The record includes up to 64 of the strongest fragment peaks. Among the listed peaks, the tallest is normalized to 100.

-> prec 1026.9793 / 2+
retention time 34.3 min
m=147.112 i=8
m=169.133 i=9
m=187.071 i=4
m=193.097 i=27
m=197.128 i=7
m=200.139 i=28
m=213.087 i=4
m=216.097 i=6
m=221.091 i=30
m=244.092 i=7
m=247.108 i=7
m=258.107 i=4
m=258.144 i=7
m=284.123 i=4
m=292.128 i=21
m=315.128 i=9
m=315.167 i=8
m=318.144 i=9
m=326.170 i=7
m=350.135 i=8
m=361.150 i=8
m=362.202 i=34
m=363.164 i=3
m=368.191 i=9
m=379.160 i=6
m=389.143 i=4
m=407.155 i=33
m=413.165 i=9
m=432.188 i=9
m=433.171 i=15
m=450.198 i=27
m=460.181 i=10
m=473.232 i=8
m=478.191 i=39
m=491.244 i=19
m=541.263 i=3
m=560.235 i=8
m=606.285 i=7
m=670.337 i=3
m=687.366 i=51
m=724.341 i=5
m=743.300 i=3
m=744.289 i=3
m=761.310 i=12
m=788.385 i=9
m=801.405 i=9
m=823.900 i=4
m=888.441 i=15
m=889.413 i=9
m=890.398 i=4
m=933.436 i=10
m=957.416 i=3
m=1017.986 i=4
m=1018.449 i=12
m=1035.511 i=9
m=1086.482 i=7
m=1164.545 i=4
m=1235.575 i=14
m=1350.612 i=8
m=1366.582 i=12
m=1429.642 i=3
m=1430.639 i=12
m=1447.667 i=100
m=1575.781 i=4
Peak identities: 147.112 y1 +K, 362.202 y3 +SQ, 491.244 y4 +E, 687.366 y6 +PV, 801.405 y7 +N, 888.441 y8 +S, 1035.511 y9 +F, 1164.545 y10 +E, 1235.575 y11 +A, 1350.612 y12 +D, 1447.667 y13 +P, 724.341 y13(2+), 788.385 y14(2+) +K, 823.900 y15(2+) +A, 221.091 b2 +GY, 292.128 b3 +A, 407.155 b4 +D, 478.191 b5 +A, 606.285 b6 +K, 889.413 b9 +PDA, 1018.449 b10 +E, 1366.582 b13 +FSN, 258.144 y2-NH3, 473.232 y4-H2O, 670.337 y6-NH3, 1429.642 y13-H2O, 1430.639 y13-NH3, 389.143 b4-H2O, 460.181 b5-H2O, 193.097 a2, 379.160 a4, 450.198 a5, 169.133 internal PV-CO, 187.071 internal AD, 197.128 internal PV, 200.139 internal AK, 213.087 internal PD, 216.097 internal SQ, 258.107 internal ADA, 284.123 internal PDA, 315.167 internal DAK, 326.170 internal PVE, 350.135 internal YAD, 413.165 internal PDAE, 541.263 internal PVESQ, 560.235 internal PDAEF
Candidates, best first:
#1 GYADAKPDAEFSNPVESQK: very strong, 99%
Modifications: none; Chemical formula: C89H133N23O33; Calculated mass: 2051.9436 Da; Precursor error: +0.2 ppm; Share of listed intensity explained: 84%; Bond coverage: 15 of 18; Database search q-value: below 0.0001; Protein match: Geranylgeranyl diphosphate reductase, chloroplastic (PTTT1_LOCUS1495, A0A8J9T4A5); Position in protein: 342-360; Protein's organism: Phaeodactylum tricornutum

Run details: organism=Phaeodactylum tricornutum. The sample: material: cells. Peptides were generated by digestion with trypsin. Instrument for these spectra: Q Exactive Plus.